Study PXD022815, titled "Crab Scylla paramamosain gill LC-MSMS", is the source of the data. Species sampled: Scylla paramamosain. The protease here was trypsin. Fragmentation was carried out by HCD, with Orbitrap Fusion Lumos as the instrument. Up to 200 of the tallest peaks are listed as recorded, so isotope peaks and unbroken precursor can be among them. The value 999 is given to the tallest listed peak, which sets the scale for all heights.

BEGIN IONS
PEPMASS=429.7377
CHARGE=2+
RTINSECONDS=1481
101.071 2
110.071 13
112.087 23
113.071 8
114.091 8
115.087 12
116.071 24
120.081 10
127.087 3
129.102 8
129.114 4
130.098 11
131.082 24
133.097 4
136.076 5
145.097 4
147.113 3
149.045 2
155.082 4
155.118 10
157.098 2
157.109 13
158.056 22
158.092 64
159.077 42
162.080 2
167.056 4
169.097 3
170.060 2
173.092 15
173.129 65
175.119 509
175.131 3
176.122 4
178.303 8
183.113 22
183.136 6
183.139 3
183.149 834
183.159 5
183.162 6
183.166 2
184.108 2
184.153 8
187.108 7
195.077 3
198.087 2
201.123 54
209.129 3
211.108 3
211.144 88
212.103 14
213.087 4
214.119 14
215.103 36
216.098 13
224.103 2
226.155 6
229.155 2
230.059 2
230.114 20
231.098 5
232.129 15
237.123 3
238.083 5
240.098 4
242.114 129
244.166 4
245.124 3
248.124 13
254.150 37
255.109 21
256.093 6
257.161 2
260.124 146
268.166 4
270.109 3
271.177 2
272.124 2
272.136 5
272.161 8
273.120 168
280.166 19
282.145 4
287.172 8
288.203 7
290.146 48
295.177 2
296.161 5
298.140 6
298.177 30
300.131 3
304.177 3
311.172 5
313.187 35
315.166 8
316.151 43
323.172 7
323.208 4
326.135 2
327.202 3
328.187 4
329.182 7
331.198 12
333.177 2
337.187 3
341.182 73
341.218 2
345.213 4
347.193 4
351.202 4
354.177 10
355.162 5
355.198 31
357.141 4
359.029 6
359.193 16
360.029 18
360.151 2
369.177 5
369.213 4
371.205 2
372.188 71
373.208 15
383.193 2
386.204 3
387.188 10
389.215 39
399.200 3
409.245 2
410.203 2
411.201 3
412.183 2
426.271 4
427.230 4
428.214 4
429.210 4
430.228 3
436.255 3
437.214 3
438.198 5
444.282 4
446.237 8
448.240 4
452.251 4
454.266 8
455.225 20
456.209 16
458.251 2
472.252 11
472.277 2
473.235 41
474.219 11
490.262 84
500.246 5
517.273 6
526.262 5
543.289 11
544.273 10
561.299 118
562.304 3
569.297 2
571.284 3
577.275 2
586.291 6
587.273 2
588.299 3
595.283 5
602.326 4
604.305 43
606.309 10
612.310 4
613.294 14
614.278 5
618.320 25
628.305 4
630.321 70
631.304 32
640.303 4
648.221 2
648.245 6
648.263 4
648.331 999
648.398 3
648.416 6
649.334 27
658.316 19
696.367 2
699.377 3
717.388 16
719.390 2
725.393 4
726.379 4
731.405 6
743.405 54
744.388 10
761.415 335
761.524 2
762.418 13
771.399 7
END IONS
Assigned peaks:
175.119: y1
290.146: y2
389.215: y3
490.262: y4
561.299: y5
648.331: y6
761.415: y7
211.144: b2
298.177: b3
369.213: b4
157.109: y1-H2O
158.092: y1-NH3
272.136: y2-H2O
273.120: y2-NH3
371.205: y3-H2O
372.188: y3-NH3
472.252: y4-H2O
473.235: y4-NH3
237.123: y4-NH3++
543.289: y5-H2O
544.273: y5-NH3
630.321: y6-H2O
631.304: y6-NH3
743.405: y7-H2O
744.388: y7-NH3
280.166: b3-H2O
351.202: b4-H2O
452.251: b5-H2O
183.149: a2
341.218: a4
131.082: internal SA-CO
145.097: internal AT-CO
155.082: internal AT-H2O
159.077: internal SA
173.092: internal AT
173.129: internal IS-CO
183.113: internal IS-H2O
187.108: internal VD-CO
201.123: internal IS
215.103: internal VD
242.114: internal SAT-H2O
254.150: internal ISA-H2O
260.124: internal SAT
272.161: internal ISA
298.140: internal TVD-H2O
316.151: internal TVD
359.193: internal SATV
373.208: internal ISAT
387.188: internal ATVD
112.087: R-NH3 immonium
129.114: R immonium
176.122: y1 isotope
562.304: y5 isotope
649.334: y6 isotope
762.418: y7 isotope
Leading candidate: PISATVDR (99%)
Molecular formula: C36H63N11O13; Matched intensity: 81%; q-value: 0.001; Protein match: Hemocyanin subunit 2 (A0A0U1ZZD3); Species: Scylla paramamosain; Measured neutral mass: 857.461 Da; Peptide ends: one end was not made by the enzyme